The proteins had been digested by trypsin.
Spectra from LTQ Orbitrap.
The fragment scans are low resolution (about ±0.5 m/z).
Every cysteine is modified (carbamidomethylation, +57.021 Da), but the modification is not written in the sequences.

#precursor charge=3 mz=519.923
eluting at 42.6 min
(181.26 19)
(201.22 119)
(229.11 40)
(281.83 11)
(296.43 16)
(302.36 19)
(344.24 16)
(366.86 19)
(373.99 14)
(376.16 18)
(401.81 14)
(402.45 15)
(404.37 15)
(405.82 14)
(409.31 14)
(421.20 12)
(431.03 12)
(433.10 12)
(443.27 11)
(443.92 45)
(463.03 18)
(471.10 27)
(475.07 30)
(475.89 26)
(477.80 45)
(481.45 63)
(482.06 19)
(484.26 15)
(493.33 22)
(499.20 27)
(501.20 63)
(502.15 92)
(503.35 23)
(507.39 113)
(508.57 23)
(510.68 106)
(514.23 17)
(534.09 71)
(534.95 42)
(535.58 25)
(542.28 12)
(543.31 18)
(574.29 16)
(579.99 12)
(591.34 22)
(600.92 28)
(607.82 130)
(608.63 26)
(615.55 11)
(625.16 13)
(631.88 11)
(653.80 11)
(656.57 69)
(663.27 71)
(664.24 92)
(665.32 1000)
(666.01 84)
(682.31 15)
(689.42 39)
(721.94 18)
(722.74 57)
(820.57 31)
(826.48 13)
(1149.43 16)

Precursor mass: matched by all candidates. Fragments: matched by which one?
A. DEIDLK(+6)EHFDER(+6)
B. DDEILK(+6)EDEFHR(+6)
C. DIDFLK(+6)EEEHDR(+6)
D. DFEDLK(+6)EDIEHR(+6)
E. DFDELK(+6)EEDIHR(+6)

Answer: C (DIDFLK(+6)EEEHDR(+6)).

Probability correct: 99%
Marked peaks:
m/z 201.22: a2
m/z 229.11: b2
m/z 477.80: y7^2
m/z 607.82: y9^2
m/z 665.32: y10^2
m/z 689.42: b11^2
m/z 820.57: y6